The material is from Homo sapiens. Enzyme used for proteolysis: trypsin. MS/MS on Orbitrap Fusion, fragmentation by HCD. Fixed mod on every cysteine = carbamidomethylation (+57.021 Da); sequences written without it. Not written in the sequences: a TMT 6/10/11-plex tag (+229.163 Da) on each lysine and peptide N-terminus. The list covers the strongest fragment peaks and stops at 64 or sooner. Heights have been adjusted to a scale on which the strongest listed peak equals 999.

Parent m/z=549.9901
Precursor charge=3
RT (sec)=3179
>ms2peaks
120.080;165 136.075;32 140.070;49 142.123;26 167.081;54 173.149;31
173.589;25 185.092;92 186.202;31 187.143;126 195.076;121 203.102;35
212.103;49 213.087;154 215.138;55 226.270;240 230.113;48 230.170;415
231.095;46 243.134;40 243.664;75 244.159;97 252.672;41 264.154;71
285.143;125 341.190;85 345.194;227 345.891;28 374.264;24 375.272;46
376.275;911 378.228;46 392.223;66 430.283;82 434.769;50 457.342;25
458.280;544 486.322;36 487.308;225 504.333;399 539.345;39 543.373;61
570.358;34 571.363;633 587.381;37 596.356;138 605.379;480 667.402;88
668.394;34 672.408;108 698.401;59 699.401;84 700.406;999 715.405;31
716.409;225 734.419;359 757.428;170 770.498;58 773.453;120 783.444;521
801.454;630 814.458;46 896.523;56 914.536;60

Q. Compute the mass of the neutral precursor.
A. Evaluating 3 × (m/z − 1.00728) gives 1646.948 Da.

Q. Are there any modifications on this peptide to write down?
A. Negative.

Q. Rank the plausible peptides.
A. DLLETIETQK
Conf.: 99%
Other possibilities: none

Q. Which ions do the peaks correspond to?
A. 187.143 [int(TI-CO)]; 203.102 [int(ET-CO)]; 212.103 [int(TQ-H2O)]; 213.087 [int(ET-H2O)]; 215.138 [int(TI)]; 230.113 [int(TQ)]; 230.170 [tag ion]; 231.095 [int(ET)]; 243.134 [int(LE)]; 244.159 [y2-NH3++]; 252.672 [y2++]; 345.194 [b1+]; 376.275 [y1+]; 430.283 [a2+]; 458.280 [b2+]; 486.322 [y2-H2O+]; 487.308 [y2-NH3+]; 504.333 [y2+]; 543.373 [a3+]; 571.363 [b3+]; 605.379 [y3+]; 672.408 [a4+]; 700.406 [b4+]; 716.409 [y4-H2O+]; 734.419 [y4+]; 773.453 [a5+]; 783.444 [b5-H2O+]; 801.454 [b5+]; 896.523 [b6-H2O+]; 914.536 [b6+]

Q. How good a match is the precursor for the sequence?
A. m/z calculated: 549.9905. Resulting error: -0.7 ppm.

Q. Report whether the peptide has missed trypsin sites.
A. No, none.